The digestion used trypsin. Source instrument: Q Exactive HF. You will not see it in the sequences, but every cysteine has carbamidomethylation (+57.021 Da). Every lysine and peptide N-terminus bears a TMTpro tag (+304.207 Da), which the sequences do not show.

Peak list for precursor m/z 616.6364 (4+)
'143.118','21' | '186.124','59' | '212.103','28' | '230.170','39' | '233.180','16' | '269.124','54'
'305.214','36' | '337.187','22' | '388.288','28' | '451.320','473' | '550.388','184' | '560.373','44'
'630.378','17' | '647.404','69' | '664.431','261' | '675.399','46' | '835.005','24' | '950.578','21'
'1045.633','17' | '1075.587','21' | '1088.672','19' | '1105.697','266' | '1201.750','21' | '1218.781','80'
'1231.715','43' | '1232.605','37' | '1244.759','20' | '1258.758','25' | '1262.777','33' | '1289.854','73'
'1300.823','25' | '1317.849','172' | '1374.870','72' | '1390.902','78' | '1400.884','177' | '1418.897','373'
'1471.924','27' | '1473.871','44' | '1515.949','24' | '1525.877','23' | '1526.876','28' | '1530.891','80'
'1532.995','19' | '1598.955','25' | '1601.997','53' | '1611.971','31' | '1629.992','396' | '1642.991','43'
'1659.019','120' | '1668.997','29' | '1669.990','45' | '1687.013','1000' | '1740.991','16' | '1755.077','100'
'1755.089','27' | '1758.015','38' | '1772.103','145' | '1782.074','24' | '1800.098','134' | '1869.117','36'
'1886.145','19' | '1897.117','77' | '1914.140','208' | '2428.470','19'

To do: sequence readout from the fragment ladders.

The uncharged mass of the precursor at m/z 616.6364 (4+) is 2462.516 Da.

In the y series, reading runs from the C-terminus and begins at water plus a proton (19.018):
y1 451.320: +432.302 = K(+304.21)
y2 550.388: +99.068 = V
y3 664.431: +114.043 = N
y ion 1045.633: +381.202 = an unassigned stretch
y ion 1473.871: +428.238 = an unassigned stretch
Final y -> MH+: 989.65 = an unassigned stretch

b series, read from the N-terminus, starting from a proton (1.007):
b ion 1105.697: +1104.690 = an unassigned stretch
b ion 1218.781: +113.084 = L/I
b ion 1317.849: +99.068 = V
b ion 1418.897: +101.048 = T
b ion 1515.949: +97.052 = P
b ion 1629.992: +114.043 = N
b ion 1687.013: +57.021 = G
b ion 1800.098: +113.085 = L/I
b ion 1914.140: +114.042 = N
Mass difference, last b ion to MH+ minus H2O: 531.37 = possibly K(+304.21) + V

Between the cleavages of b 1105.697 and y 1473.871, by the precursor mass: 115.04 = D

From these steps alone: [gap 989.65]DLVTPNGLNVK. L = Leu or Ile.

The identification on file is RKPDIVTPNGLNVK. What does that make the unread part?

989.65 Da is (+304.21)-RK(+304.21)P, whose residues add up to 989.663.
Its calculated mass is 2462.515 Da, and the precursor gives 2462.516.

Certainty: 0.99
Peak identities:
ion	m/z
y1	451.320
y2	550.388
y3	664.431
y7	1045.633
y11	1473.871
b4	1105.697
b5	1218.781
b6	1317.849
b7	1418.897
b8	1515.949
b9	1629.992
b10	1687.013
b11	1800.098
b12	1914.140
y3-NH3	647.404
b4-NH3	1088.672
b5-NH3	1201.750
b6-NH3	1300.823
b7-H2O	1400.884
b9-H2O	1611.971
b10-H2O	1668.997
b10-NH3	1669.990
b10-H2O²⁺	835.005
b11-H2O	1782.074
b12-NH3	1897.117
a6	1289.854
a7	1390.902
a9	1601.997
a10	1659.019
a11	1772.103
a12	1886.145
int. PN	212.103
int. PNG	269.124
intact tag	305.214